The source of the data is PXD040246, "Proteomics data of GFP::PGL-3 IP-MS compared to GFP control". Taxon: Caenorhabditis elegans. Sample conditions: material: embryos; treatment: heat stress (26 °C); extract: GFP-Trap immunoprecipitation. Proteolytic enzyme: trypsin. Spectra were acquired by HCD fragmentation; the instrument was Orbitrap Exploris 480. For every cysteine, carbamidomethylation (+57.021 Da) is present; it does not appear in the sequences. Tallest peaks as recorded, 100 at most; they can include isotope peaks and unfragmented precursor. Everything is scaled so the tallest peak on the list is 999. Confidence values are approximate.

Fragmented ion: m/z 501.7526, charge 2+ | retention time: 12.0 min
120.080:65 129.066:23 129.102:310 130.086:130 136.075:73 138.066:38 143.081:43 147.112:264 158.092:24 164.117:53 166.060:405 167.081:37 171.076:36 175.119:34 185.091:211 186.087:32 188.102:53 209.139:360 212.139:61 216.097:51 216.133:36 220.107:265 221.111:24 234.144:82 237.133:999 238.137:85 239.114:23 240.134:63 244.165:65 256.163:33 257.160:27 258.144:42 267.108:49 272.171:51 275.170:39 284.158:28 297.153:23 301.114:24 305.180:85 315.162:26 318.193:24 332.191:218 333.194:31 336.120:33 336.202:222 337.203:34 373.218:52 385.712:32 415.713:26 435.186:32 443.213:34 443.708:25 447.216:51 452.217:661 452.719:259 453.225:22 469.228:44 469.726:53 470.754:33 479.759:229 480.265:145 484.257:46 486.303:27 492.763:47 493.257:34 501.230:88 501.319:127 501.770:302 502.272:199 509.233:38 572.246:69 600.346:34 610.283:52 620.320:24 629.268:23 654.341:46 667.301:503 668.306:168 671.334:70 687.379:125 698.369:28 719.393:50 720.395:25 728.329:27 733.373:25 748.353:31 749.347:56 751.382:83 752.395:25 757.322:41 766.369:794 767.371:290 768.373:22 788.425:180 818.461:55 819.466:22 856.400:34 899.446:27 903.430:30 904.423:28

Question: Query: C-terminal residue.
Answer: Lysine, symbol K.

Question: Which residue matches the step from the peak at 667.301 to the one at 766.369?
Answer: Between the peaks lies a gap of 99.068, matching valine (V), for which the residue mass is 99.068.

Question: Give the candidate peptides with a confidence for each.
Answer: VHVGYDGQK, 99%

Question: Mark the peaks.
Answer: y1-H2O = 129.102 | y1-NH3 = 130.086 | Y immonium = 136.075 | y1 = 147.112 | int(GQ-CO) = 158.092 | int(GQ) = 186.087 | a2 = 209.139 | b2 = 237.133 | b2 isotope = 238.137 | y2-H2O = 257.160 | y2-NH3 = 258.144 | y2 = 275.170 | int(DGQ) = 301.114 | y3-NH3 = 315.162 | b3-H2O = 318.193 | y3 = 332.191 | y3 isotope = 333.194 | int(GYD) = 336.120 | b3 = 336.202 | b3 isotope = 337.203 | int(VGYD) = 435.186 | y8-H2O 2+ = 443.213 | y8-NH3 2+ = 443.708 | y4 = 447.216 | y8 2+ = 452.217 | y8 2+ isotope = 452.719 | y8 2+ 2nd isotope = 453.225 | y5 = 610.283 | y6 = 667.301 | y6 isotope = 668.306 | b7 = 728.329 | y7-H2O = 748.353 | y7-NH3 = 749.347 | y7 = 766.369 | y7 isotope = 767.371 | y7 2nd isotope = 768.373 | y8 = 903.430

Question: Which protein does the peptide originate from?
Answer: Serine/threonine-protein kinase max-2 (max-2, G5EGQ3), residues 51 to 59.

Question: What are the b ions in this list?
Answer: b2, b3 and b7.